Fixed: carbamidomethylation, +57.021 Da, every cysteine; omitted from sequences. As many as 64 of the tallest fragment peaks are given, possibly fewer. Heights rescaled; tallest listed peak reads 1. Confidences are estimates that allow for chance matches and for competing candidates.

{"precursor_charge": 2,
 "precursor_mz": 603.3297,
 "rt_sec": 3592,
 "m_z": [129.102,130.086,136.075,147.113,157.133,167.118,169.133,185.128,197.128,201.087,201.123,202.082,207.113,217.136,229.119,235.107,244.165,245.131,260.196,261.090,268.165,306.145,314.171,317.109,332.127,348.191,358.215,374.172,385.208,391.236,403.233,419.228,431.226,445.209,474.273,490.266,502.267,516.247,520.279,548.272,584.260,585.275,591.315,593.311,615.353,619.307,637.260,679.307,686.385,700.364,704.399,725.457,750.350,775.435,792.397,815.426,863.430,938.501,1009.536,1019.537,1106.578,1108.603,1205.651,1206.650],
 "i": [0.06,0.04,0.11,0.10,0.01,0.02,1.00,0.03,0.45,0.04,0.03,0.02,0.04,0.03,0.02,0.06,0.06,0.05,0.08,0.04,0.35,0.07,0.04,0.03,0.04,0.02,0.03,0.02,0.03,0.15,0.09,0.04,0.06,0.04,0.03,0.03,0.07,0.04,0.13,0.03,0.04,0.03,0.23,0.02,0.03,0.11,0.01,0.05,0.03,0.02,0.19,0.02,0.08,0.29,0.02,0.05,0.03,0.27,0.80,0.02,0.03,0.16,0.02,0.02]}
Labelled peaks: 147.113 [y1 +K], 260.196 [y2 +L], 391.236 [y3 +M], 520.279 [y4 +E], 591.315 [y5 +A], 704.399 [y6 +L], 775.435 [y7 +A], 938.501 [y8 +Y], 1009.536 [y9 +A], 1108.603 [y10 +V], 197.128 [b2 +PV], 268.165 [b3 +A], 431.226 [b4 +Y], 502.267 [b5 +A], 615.353 [b6 +L], 686.385 [b7 +A], 815.426 [b8 +E], 129.102 [y1-18], 130.086 [y1-17], 169.133 [a2], 403.233 [a4], 474.273 [a5], 1205.651 [precursor], 157.133 [int AL-28], 185.128 [int AL], 201.087 [int AE], 207.113 [int AY-28], 217.136 [int ML-28], 235.107 [int AY], 245.131 [int ML], 261.090 [int EM], 306.145 [int AYA], 314.171 [int LAE], 332.127 [int AEM], 348.191 [int YAL], 374.172 [int EML], 385.208 [int ALAE], 419.228 [int AYAL], 445.209 [int LAEM], 136.075 [Imm-Y], 1206.650 [precursor isotope]
Potential peptides:
1. PVAYALAEMLK, near certain, 99%
Modifications: none
Monoisotopic mass: 1204.6526 Da
Explained intensity: 87%
Bonds covered: 10 of 10
Source protein: Tropomodulin-1 (TMOD1, P28289)
Taxon: Homo sapiens

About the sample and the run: Biological source: Homo sapiens. MS/MS fragmentation: HCD.